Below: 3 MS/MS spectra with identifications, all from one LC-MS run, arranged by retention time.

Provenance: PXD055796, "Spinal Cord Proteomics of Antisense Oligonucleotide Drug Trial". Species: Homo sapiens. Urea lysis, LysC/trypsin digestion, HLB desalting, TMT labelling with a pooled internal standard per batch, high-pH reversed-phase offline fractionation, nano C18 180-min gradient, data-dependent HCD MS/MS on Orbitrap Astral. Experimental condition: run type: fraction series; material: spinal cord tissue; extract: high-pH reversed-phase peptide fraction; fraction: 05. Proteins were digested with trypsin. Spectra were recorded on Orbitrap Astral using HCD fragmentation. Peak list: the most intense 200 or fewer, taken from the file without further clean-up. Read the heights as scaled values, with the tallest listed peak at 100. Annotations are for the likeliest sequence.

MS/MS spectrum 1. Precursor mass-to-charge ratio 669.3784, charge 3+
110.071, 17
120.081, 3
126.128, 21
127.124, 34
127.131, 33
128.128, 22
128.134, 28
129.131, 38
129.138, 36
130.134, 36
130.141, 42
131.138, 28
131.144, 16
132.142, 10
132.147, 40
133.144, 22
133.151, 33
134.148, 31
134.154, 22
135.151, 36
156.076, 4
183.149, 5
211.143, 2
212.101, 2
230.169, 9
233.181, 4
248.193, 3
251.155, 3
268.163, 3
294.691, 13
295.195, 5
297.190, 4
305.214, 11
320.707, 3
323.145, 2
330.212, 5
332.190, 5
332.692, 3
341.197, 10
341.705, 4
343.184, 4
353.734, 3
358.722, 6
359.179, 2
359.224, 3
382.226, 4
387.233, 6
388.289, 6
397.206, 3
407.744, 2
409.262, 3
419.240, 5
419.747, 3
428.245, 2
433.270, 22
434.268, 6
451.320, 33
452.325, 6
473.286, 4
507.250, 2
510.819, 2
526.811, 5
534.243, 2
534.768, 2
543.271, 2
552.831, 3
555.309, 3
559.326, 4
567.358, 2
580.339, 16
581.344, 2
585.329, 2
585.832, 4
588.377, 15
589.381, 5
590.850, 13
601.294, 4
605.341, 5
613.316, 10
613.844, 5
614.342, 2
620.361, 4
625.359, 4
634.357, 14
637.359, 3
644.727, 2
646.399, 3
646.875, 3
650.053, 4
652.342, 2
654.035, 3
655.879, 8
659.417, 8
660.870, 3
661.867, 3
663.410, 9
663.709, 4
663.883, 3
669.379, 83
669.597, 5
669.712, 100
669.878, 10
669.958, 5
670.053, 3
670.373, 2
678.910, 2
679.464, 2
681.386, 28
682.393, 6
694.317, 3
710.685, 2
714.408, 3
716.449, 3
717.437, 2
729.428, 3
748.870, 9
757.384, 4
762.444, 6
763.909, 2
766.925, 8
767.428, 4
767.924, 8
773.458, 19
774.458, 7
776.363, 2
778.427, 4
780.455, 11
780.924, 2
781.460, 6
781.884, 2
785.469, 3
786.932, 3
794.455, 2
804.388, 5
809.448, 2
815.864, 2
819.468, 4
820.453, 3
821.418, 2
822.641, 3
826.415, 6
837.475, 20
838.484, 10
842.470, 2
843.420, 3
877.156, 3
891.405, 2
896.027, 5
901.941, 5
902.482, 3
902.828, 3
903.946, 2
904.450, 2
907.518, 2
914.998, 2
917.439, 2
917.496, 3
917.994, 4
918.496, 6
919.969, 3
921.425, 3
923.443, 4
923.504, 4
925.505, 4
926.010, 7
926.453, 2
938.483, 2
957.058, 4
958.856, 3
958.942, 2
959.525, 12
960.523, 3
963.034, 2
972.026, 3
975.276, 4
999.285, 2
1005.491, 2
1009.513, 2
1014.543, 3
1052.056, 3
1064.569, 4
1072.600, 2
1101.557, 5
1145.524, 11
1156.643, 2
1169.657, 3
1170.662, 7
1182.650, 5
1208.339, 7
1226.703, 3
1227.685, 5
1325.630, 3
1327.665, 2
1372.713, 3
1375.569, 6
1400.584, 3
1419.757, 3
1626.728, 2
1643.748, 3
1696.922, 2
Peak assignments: {"110.071": "imm. H", "120.081": "imm. F", "126.128": "reporter ion", "127.124": "reporter ion", "127.131": "reporter ion", "128.128": "reporter ion", "128.134": "reporter ion", "129.131": "reporter ion", "129.138": "reporter ion", "130.134": "reporter ion", "130.141": "reporter ion", "131.138": "reporter ion", "131.144": "reporter ion", "132.142": "reporter ion", "132.147": "reporter ion", "133.144": "reporter ion", "133.151": "reporter ion", "134.148": "reporter ion", "134.154": "reporter ion", "135.151": "reporter ion", "183.149": "internal PL-CO", "211.143": "internal PL", "268.163": "internal GPL", "294.691": "y2++", "295.195": "y2++ 13C", "305.214": "whole tag", "323.145": "internal GGAH", "330.212": "y3++", "358.722": "y4++", "359.224": "y4++ 13C", "387.233": "y5++", "397.206": "internal PLGE", "433.270": "b1", "451.320": "y1", "452.325": "y1 13C", "580.339": "b2", "581.344": "b2 13C", "585.329": "y9++", "588.377": "y2", "589.381": "y2 13C", "605.341": "y10-NH3++", "613.844": "y10++", "614.342": "y10++ 13C", "659.417": "y3", "663.709": "precursor-NH3+++", "669.379": "precursor+++", "669.712": "precursor+++ 13C", "670.053": "precursor+++ 13C2", "681.386": "b3", "682.393": "b3 13C", "716.449": "y4", "762.444": "b4-H2O", "773.458": "y5", "774.458": "y5 13C", "780.455": "b4", "781.460": "b4 13C", "819.468": "b5-H2O", "820.453": "b5-NH3", "837.475": "b5", "838.484": "b5 13C", "917.496": "b6-NH3", "959.525": "y7", "960.523": "y7 13C", "1072.600": "y8", "1169.657": "y9"}
Match: [TMTpro]-QFTVGPLGEGGAHK[TMTpro]
Est. probability: 0.99
Competing matches: none

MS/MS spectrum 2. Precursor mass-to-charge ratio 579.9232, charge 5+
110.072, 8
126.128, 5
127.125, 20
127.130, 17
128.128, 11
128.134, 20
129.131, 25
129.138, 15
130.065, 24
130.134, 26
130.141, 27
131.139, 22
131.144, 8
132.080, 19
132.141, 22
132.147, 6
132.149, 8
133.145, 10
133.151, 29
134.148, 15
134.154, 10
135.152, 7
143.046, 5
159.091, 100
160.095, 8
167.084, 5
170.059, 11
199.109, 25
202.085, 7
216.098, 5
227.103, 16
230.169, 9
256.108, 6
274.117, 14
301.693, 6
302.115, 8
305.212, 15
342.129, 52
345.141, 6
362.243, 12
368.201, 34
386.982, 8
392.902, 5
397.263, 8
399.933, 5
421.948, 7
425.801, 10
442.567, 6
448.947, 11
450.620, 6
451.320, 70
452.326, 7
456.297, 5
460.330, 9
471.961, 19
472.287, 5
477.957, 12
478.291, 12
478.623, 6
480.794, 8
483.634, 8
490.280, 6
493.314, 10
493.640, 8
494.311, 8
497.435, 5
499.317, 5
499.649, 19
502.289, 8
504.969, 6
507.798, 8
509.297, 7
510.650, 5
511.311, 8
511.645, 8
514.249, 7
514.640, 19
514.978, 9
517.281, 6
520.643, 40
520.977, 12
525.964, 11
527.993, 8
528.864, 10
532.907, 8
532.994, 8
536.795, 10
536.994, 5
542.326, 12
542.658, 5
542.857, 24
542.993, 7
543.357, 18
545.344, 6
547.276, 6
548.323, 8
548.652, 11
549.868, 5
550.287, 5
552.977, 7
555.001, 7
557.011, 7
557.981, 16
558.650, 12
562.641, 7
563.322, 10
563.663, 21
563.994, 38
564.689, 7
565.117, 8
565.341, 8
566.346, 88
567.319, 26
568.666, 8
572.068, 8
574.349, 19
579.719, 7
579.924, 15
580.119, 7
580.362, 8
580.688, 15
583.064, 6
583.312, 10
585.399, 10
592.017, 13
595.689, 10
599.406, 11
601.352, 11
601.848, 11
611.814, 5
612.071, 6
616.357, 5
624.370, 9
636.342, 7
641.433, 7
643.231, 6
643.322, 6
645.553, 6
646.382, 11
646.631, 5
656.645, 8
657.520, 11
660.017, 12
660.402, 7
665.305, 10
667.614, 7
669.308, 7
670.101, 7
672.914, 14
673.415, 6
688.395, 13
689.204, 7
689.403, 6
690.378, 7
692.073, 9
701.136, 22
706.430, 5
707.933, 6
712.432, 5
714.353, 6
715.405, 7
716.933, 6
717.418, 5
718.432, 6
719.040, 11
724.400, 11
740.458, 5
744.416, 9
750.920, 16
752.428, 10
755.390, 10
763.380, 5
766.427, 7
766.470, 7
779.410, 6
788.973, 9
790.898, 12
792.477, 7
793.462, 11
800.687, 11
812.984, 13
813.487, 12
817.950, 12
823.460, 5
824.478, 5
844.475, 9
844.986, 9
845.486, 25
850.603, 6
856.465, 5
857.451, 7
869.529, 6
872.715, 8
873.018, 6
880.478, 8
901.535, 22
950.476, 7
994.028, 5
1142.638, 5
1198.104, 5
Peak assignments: {"110.072": "imm. H", "126.128": "reporter ion", "127.125": "reporter ion", "127.130": "reporter ion", "128.128": "reporter ion", "128.134": "reporter ion", "129.131": "reporter ion", "129.138": "reporter ion", "130.134": "reporter ion", "130.141": "reporter ion", "131.139": "reporter ion", "131.144": "reporter ion", "132.141": "reporter ion", "132.147": "reporter ion", "132.149": "reporter ion", "133.145": "reporter ion", "133.151": "reporter ion", "134.148": "reporter ion", "134.154": "reporter ion", "135.152": "reporter ion", "159.091": "imm. W", "160.095": "imm. W 13C", "305.212": "whole tag", "342.129": "internal PED", "345.141": "internal SQE", "362.243": "b4+++", "368.201": "y3-NH3++", "399.933": "b5+++", "425.801": "b2++", "448.947": "b6+++", "451.320": "y1", "452.326": "y1 13C", "477.957": "b7+++", "478.291": "b7+++ 13C", "478.623": "b7+++ 13C2", "520.643": "b8+++", "520.977": "b8+++ 13C", "542.857": "b4++", "543.357": "b4++ 13C", "547.276": "y6++", "563.663": "b9+++", "563.994": "b9+++ 13C", "566.346": "y2", "579.719": "precursor^5", "579.924": "precursor^5 13C", "599.406": "b5++", "601.352": "b10+++", "643.231": "internal PEDWD", "672.914": "b6++", "673.415": "b6++ 13C", "707.933": "b7-NH3++", "724.400": "precursor++++", "752.428": "y3", "850.603": "b2", "901.535": "b10++"}
Match: [TMTpro]-IK[TMTpro]PHLM[Oxidation]SQELPEDWDK[TMTpro] with an M+1 precursor
Est. probability: 0.98
Competing matches: none

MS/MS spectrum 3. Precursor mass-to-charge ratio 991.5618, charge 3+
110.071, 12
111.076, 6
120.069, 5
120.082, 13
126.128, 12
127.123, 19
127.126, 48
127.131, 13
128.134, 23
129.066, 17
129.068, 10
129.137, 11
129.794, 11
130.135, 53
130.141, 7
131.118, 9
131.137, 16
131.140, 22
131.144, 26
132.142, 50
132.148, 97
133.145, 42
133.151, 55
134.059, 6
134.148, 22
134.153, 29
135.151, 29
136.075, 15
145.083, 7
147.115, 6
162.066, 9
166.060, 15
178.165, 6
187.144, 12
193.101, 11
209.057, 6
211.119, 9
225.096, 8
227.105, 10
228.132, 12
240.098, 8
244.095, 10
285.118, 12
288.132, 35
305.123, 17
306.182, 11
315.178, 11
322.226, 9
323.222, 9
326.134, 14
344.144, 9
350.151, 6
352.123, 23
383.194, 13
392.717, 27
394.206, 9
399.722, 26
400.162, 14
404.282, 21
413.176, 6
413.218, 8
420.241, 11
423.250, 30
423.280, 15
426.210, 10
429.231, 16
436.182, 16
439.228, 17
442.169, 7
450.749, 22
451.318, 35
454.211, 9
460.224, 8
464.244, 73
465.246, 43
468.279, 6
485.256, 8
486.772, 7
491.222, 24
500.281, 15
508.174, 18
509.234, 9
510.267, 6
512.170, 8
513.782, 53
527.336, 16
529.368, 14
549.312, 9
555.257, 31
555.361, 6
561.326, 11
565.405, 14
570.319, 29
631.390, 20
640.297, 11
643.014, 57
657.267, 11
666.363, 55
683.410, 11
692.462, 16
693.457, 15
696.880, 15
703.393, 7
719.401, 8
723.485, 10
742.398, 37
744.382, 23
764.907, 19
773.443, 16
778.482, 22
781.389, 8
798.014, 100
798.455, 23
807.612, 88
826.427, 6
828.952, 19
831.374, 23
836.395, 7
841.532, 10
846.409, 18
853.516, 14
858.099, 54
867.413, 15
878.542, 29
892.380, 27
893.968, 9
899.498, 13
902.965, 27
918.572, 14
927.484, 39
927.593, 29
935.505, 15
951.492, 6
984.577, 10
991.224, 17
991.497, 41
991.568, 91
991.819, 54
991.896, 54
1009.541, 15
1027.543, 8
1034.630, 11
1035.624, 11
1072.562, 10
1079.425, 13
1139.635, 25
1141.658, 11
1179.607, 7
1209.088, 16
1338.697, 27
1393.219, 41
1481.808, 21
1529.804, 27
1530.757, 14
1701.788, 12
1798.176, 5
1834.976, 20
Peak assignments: {"110.071": "imm. H", "126.128": "reporter ion", "127.123": "reporter ion", "127.126": "reporter ion", "127.131": "reporter ion", "128.134": "reporter ion", "129.137": "reporter ion", "130.135": "reporter ion", "130.141": "reporter ion", "131.137": "reporter ion", "131.140": "reporter ion", "131.144": "reporter ion", "132.142": "reporter ion", "132.148": "reporter ion", "133.145": "reporter ion", "133.151": "reporter ion", "134.148": "reporter ion", "134.153": "reporter ion", "135.151": "reporter ion", "399.722": "b5++", "451.318": "y1", "464.244": "b6++", "468.279": "y5++", "513.782": "b7++", "555.361": "b2", "570.319": "b8++", "683.410": "b4", "692.462": "y3", "878.542": "y4", "927.484": "b6", "1009.541": "b16-H2O++", "1034.630": "y6", "1139.635": "b8"}
Match: [TMTpro]-IHAGDEVIQVNQQTVVGWQLK[TMTpro] with an M+2 precursor
Est. probability: 0.85
Competing matches: none of these (confidence 0.15)